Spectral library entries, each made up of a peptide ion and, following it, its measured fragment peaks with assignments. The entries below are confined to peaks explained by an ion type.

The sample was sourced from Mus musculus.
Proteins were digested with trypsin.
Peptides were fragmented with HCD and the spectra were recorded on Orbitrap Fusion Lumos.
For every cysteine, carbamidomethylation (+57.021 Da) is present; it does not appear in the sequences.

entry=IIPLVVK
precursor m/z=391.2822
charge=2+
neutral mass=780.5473
mz  rel. int.  Ion
86.0960  100  L/I immonium
129.1016  30  y1-H2O
130.0856  12  y1-NH3
147.1124  33  y1
199.1799  88  a2
227.1758  14  b2
246.1817  19  y2
310.2124  53  internal PLV
345.2498  18  y3
458.3311  12  y4
555.3871  51  y5
//
Posterior probability: 0.95

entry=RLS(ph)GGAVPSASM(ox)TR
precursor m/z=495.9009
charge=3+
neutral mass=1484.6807
mz  rel. int.  Ion
175.1190  33  y1
270.1929  18  b2
339.2156  18  b3-H3PO4
351.1850  18  y7-CH4SO++
383.1833  80  y7++
453.2602  100  b5-H3PO4
517.2755  18  y5-CH4SO
524.2968  51  b6-H3PO4
551.2394  19  b5
581.2756  29  y5
594.2822  21  a6
604.3089  46  y6-CH4SO
622.2750  95  b6
623.3658  42  b7-H3PO4
668.3091  62  y6
693.3489  29  a7
701.3621  49  y7-CH4SO
721.3483  47  b7
747.3489  17  y7-H2O
765.3628  54  y7
//
Posterior probability: 0.99